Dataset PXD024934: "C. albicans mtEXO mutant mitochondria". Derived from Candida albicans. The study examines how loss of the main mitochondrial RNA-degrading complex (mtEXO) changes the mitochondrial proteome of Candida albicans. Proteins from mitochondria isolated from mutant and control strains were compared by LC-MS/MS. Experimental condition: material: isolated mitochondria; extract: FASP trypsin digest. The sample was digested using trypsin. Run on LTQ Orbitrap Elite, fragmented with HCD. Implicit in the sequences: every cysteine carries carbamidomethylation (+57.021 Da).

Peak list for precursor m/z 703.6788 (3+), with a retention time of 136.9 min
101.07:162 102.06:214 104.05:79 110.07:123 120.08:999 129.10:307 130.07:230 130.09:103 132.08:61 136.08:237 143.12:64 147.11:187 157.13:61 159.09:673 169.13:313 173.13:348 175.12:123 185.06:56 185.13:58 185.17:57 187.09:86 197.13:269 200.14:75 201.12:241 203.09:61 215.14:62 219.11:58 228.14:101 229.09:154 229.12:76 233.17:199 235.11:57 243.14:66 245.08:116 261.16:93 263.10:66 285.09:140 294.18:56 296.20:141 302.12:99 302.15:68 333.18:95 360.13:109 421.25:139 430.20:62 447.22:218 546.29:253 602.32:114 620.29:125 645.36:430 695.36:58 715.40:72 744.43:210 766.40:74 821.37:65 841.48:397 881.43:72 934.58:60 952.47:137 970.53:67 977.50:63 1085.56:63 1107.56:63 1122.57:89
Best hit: FINNMFAWDEPVVVNGEK
Estimated probability: 99%
Not ruled out: none close
Modifications: none
Molecular formula: C97H141N23O28S
Bond coverage: 11 of 17
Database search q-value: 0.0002
Precursor neutral mass: 2108.015 Da
Residues whose order the peaks leave open: F1-I2, N3-M5, F6-W8, G16-E17
Ions assigned:
147.11  y1
333.18  y3
447.22  y4
546.29  y5
645.36  y6
744.43  y7
841.48  y8
421.25  y8^2
970.53  y9
1085.56  y10
261.16  b2
620.29  b5
129.10  y1-H2O
130.09  y1-NH3
430.20  y4-NH3
821.37  b7-NH3
233.17  a2
169.13  internal-PV-CO
197.13  internal-PV
200.14  internal-IN-CO
219.11  internal-FA
228.14  internal-IN
229.09  internal-NN
245.08  internal-DE
296.20  internal-PVV
302.12  internal-WD
360.13  internal-NNM
102.06  immonium E
104.05  immonium M
120.08  immonium F
159.09  immonium W